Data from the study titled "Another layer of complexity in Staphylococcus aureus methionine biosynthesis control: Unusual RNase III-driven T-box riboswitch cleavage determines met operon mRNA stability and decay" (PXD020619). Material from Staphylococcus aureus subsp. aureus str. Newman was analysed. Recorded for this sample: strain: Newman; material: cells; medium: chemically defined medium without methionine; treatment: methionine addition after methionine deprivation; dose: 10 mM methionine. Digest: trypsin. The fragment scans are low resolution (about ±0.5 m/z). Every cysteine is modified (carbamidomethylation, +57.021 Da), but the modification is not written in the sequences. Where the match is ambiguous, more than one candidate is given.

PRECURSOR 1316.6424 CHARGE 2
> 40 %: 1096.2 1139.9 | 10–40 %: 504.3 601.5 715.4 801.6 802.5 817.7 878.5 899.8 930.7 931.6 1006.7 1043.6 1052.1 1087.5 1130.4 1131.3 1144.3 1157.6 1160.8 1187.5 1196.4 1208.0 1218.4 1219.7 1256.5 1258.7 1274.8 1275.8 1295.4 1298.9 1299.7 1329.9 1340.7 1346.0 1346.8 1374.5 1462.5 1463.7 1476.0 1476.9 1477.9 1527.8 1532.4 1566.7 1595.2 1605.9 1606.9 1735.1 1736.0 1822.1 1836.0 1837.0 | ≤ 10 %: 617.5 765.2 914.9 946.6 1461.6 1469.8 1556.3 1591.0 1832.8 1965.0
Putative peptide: LQISPEETEEM[Oxidation]ANTLESILDFAK[Label:13C(6)15N(2)]
Posterior probability: 0.99
Lower-ranked matches: nothing close
Modified residues: oxidation on M11 and a heavy SILAC label on K23
Chemical formula: C107[13C]6H182N24[15N]2O43S
Monoisotopic mass: 2631.2717 Da
Precursor mass error: -0.5 ppm
Intensity explained: 46%
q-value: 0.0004
Annotated peaks:
601.5,y5
801.6,y7
930.7,y8
1043.6,y9
1258.7,y11
1329.9,y12
1476.9,y13
1605.9,y14
1735.1,y15
1836.0,y16
1965.0,y17
1096.2,y19^2+
1139.9,y20^2+
1196.4,y21^2+
931.6,y8 isotope
1477.9,y13 isotope
1606.9,y14 isotope
1736.0,y15 isotope
1837.0,y16 isotope